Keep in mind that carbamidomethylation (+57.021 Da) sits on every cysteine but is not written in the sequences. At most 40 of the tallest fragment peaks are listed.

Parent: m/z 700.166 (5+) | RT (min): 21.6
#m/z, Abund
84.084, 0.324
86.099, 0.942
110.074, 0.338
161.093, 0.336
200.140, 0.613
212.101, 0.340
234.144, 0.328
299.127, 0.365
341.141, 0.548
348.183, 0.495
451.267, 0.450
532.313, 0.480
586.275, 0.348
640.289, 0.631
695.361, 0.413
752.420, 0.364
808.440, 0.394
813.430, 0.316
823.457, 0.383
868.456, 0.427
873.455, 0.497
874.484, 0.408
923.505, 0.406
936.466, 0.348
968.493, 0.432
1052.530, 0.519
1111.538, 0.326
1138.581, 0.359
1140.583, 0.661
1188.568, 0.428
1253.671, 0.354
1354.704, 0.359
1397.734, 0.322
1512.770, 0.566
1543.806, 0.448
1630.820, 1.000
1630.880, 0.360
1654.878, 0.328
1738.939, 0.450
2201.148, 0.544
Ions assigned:
y14 1630.820
Imm-L/I 86.099
y20 2201.148
y19++ 1052.530
y3 348.183
y5 532.313
int LLSH 451.267
y13 1543.806
b17-H2O++ 868.456
y6 695.361
b8 823.457
b7 752.420
a2 161.093
y2 234.144
y30++ 1654.878
Shortlist:
1. STLLSHLATMLKPDSGTISLLEHQDIYALNSK, probability 0.90
Modifications: none; Elemental formula: C154H254N40O50S; Theoretical neutral mass: 3495.8283 Da; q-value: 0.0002; Neutral mass: 3495.794 Da; Stretches of unproven order: S1-T2, L3-L7, T9-K12, D14-I18, L20-I26, A28-L29, S31-K32

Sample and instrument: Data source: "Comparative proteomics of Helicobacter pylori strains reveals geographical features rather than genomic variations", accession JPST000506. Sample conditions: organism: Helicobacter pylori. The digesting enzyme was trypsin.